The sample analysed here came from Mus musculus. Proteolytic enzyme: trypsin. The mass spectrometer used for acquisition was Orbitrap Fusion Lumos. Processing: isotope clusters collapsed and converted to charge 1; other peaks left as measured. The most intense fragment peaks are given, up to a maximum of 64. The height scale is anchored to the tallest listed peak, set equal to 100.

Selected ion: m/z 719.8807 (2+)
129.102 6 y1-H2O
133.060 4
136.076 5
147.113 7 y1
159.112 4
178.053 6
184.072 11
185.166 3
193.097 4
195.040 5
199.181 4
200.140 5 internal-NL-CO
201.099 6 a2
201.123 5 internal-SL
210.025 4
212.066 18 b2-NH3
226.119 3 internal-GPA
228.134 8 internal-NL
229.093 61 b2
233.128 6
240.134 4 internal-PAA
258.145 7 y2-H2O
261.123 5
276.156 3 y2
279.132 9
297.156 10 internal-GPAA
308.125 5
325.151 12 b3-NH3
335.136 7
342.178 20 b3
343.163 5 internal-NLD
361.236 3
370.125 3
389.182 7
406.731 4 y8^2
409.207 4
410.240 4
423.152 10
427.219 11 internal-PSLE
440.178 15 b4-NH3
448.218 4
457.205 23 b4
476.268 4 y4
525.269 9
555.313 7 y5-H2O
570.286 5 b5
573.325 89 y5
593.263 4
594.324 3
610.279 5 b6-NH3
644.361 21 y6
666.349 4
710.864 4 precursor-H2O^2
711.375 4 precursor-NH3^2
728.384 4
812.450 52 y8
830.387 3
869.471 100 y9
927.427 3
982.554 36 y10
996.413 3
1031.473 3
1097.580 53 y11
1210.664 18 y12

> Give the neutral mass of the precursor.
From (m/z − 1.00728) × 2 we get 1437.747 Da.

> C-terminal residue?
Lysine, K.

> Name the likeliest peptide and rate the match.
NNLDLGPAAPSLEK
P(correct): 99%
Runners-up: none